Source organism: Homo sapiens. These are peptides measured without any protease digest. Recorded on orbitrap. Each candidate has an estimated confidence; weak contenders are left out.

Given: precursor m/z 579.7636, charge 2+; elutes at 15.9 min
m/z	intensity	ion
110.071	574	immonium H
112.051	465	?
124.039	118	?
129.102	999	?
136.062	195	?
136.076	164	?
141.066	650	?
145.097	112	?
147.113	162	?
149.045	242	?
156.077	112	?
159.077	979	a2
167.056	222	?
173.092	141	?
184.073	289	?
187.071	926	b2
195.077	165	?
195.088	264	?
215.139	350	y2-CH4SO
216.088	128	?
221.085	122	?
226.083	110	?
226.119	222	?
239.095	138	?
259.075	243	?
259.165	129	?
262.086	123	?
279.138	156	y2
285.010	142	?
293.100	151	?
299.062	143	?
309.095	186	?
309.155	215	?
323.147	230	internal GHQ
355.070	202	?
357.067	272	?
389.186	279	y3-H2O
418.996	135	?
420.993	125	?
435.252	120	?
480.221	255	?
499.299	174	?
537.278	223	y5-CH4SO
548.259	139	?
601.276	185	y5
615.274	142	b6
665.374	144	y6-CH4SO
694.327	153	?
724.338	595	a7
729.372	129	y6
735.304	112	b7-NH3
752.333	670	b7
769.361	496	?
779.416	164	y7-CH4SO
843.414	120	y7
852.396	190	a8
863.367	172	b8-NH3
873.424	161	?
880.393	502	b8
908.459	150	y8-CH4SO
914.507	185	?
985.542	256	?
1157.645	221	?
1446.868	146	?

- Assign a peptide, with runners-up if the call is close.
  GEENKGHQM[Oxidation]L
How sure: 99%
Next best: none found

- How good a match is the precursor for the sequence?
  The computed m/z is 579.7640; the error is therefore -0.8 ppm.

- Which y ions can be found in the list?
  y2, y5, y6 and y7.

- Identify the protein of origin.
  Calcium homeostasis endoplasmic reticulum protein (CHERP, Q8IWX8), residues 840 to 849.

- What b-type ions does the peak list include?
  b2, b6, b7 and b8.